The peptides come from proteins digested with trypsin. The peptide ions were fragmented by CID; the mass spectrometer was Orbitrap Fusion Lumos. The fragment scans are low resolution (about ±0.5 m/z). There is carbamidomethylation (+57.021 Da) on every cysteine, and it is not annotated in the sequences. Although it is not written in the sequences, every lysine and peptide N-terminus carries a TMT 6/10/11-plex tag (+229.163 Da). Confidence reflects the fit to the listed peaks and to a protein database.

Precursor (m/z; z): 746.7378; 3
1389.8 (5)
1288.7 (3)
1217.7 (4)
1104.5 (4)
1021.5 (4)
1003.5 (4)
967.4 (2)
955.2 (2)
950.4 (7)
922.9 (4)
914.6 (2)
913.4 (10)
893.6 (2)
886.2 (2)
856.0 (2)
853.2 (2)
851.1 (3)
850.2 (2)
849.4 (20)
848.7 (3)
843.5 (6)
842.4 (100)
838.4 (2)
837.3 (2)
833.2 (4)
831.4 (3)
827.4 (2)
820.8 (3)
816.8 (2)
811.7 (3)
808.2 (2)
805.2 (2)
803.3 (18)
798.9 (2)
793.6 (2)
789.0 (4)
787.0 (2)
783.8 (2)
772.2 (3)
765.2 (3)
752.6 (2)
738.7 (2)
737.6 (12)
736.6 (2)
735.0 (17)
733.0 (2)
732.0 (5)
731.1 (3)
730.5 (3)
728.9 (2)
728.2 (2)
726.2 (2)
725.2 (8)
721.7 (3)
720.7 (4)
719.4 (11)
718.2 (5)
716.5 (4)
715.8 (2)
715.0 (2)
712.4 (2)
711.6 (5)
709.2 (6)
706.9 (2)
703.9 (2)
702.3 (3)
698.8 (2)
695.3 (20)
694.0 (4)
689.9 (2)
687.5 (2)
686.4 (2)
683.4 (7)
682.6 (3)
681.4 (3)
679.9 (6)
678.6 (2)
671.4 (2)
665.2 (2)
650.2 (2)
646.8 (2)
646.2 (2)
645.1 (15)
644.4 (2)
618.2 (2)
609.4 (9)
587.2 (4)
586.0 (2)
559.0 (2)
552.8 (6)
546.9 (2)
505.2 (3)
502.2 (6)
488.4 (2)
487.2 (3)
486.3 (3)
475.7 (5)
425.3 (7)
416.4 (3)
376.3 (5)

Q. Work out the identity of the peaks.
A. y1 at 376.3, y5 at 849.4, y6 at 950.4, y7 at 1021.5, b5 at 803.3, b8 at 1104.5, b9 at 1217.7, b9++ at 609.4, b10 at 1288.7, b10++ at 645.1, b11 at 1389.8, b11++ at 695.3, y5-H2O at 831.4, y7-H2O at 1003.5, b12-H2O++ at 735.0, y5 13C at 850.2

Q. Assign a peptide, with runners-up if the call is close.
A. CNSVLPGFIATPM[Oxidation]TQK
Confidence: 99%